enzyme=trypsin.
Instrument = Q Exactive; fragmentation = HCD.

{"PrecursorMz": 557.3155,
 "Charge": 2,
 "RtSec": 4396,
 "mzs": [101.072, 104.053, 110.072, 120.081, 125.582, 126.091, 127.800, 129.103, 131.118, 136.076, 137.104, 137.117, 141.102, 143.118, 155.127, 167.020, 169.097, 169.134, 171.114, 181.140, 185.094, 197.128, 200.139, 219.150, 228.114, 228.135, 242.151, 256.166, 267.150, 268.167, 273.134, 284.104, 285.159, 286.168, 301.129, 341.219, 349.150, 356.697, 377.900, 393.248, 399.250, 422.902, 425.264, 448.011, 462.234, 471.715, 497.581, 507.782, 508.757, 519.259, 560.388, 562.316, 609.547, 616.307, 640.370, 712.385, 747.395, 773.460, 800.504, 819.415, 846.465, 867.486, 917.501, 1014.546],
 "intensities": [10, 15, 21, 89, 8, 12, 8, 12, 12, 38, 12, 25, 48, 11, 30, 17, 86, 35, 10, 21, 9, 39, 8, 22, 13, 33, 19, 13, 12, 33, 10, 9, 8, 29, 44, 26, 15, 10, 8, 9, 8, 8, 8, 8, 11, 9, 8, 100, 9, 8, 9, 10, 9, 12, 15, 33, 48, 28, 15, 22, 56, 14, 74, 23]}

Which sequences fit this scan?
VPAVANYIMK(+8) (0.99)

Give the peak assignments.
507.782: y9++ | 917.501: y8+ | 846.465: y7+ | 747.395: y6+ | 197.128: b2+ | 136.076: immonium Y | 169.134: a2+ | 268.167: b3+ | 155.127: y1+ | 286.168: y2+ | 137.117: y1-H2O+ | 1014.546: y9+ | 242.151: internal AVA | 104.053: immonium M | 349.150: internal ANY | 616.307: internal PAVANY | 462.234: internal ANYI | 562.316: y4+ | 399.250: y3+ | 285.159: internal VAN

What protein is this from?
Activity-dependent neuroprotector homeobox protein (ADNP, Q9H2P0), residues 474 to 483.